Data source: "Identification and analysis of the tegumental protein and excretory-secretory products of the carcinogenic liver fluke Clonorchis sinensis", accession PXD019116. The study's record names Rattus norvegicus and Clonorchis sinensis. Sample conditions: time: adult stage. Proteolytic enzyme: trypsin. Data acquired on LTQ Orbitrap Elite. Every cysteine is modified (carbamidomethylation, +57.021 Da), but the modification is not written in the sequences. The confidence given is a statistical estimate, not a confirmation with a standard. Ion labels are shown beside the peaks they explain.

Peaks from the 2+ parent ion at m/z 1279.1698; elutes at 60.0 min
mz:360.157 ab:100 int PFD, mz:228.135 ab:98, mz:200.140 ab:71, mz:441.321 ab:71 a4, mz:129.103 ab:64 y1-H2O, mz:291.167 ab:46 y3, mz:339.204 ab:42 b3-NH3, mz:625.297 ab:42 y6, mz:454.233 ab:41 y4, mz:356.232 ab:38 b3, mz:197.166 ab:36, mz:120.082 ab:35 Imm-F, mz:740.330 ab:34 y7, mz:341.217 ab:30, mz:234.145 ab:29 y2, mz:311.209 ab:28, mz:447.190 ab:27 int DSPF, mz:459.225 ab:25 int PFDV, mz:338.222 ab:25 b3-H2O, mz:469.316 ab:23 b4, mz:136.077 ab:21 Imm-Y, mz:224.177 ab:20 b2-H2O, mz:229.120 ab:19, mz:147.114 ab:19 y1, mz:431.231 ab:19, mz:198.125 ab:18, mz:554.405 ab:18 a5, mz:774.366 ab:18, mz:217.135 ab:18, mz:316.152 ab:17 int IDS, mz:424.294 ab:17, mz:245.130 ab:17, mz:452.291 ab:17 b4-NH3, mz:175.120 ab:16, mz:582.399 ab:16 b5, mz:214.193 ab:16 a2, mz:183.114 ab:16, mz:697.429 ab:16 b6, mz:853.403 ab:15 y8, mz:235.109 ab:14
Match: KLNIIDSPFDVLDSFIDGNYGSK [almost certain, 99%]
Modified residues: none
Theoretical neutral mass: 2556.2748 Da
Mass error: +19.6 ppm
Cleavages seen: 11 of 22
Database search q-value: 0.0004
Organism: Clonorchis sinensis
Measured neutral mass: 2556.325 Da